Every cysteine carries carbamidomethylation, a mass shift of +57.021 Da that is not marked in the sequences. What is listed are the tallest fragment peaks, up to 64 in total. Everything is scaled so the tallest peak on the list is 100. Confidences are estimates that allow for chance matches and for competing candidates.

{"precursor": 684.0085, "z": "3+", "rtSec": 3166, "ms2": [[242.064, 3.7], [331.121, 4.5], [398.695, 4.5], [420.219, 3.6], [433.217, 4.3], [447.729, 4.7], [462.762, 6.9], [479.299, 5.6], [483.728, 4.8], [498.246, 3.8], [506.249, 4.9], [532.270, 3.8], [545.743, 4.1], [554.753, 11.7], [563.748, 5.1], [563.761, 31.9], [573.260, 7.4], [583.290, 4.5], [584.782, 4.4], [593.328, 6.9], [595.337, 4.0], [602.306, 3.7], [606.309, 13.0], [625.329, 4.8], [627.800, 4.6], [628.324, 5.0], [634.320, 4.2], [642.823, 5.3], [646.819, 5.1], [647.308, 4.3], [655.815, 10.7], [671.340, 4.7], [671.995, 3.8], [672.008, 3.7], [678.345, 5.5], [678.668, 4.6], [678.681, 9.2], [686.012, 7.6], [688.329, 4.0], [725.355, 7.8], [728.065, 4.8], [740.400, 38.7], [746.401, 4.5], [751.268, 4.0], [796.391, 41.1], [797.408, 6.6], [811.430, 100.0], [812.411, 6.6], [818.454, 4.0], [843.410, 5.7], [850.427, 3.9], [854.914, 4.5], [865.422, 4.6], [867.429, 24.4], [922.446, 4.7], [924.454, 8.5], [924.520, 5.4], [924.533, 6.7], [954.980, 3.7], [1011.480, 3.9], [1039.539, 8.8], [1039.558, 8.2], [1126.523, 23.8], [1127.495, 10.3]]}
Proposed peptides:
- AASSHTGALAGSDIAFDLAFK (0.90)
Modifications: none | Chemical formula: C91H140N24O30 | Calculated monoisotopic mass: 2049.0167 Da | Error: -6.4 ppm | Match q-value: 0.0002 | Protein: Acetate--CoA ligase [ADP-forming] I (NEF87_001703, A0ABY6HPG9) | Protein positions: 252-272 | Organism: Candidatus Lokiarchaeum | Measured neutral mass: 2049.004 Da | Stretches of unproven order: A1-L9, D17-L18, A19-K21
Ions assigned: 398.695 -> b9²⁺; 462.762 -> y8²⁺; 506.249 -> b12²⁺; 554.753 -> b13-H2O²⁺; 563.761 -> b13²⁺; 583.290 -> y11-H2O²⁺; 593.328 -> y5; 646.819 -> b15-H2O²⁺; 655.815 -> b15²⁺; 678.345 -> precursor-NH3³⁺; 678.681 -> precursor-NH3³⁺+i; 740.400 -> y6; 796.391 -> b9; 811.430 -> y7; 843.410 -> b18²⁺; 867.429 -> b10; 924.454 -> b11; 924.520 -> y8; 1011.480 -> b12; 1039.539 -> y9; 1126.523 -> b13

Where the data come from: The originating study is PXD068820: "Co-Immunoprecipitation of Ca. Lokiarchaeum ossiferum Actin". The analysed material came from Candidatus Lokiarchaeum ossiferum. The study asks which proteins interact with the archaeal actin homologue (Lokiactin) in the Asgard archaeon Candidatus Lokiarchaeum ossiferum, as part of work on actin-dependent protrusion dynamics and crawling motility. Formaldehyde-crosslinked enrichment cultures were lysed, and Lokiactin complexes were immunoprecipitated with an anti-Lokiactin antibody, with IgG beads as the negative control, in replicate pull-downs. Sample details: material: formaldehyde-crosslinked cell lysate; treatment: anti-Lokiactin antibody pull-down; extract: immunoprecipitation, on-bead digest. Protease for the digest: trypsin. The instrument was timsTOF HT.